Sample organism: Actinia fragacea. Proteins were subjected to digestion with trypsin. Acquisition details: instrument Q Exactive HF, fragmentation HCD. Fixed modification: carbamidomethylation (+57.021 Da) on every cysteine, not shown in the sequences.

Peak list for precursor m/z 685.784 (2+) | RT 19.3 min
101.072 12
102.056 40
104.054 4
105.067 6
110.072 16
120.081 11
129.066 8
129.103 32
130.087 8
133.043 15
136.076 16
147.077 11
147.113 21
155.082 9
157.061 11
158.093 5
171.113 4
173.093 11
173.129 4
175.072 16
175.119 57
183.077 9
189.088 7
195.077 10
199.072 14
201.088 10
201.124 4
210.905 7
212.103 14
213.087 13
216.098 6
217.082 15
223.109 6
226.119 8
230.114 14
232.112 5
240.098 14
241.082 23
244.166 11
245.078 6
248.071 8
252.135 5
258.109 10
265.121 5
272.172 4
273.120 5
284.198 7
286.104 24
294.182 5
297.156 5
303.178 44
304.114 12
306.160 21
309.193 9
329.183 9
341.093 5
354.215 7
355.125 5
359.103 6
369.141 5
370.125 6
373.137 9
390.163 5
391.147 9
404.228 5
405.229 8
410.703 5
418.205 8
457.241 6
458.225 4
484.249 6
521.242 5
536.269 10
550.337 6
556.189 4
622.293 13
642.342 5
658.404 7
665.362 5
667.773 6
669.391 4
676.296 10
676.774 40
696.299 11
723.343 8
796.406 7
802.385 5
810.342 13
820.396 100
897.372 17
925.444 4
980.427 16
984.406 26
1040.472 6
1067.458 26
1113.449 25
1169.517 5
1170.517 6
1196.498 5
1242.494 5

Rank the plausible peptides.
QEESSNCMVMR
Confidence: strong
Alternative assignments: nothing close

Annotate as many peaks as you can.
175.119 (y1); 306.160 (y2); 405.229 (y3); 536.269 (y4); 696.299 (y5); 810.342 (y6); 897.372 (y7); 984.406 (y8); 1113.449 (y9); 1242.494 (y10); 258.109 (b2); 158.093 (y1-NH3); 240.098 (b2-H2O); 241.082 (b2-NH3); 369.141 (b3-H2O); 370.125 (b3-NH3); 101.072 (a1); 230.114 (a2); 676.774 (prec-H2O(2+)); 286.104 (int ESS-H2O); 304.114 (int ESS); 391.147 (int CMV); 102.056 (immonium E); 104.054 (immonium M); 133.043 (immonium C(cam))

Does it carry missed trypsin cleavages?
The peptide contains none.

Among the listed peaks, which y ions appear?
y1, y2, y3, y4, y5, y6, y7, y8, y9 and y10.

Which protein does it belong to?
Folate receptor gamma-like (LOC116300011, A0A6P8IER8, Actinia tenebrosa), residues 188 to 198.

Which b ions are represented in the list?
b2.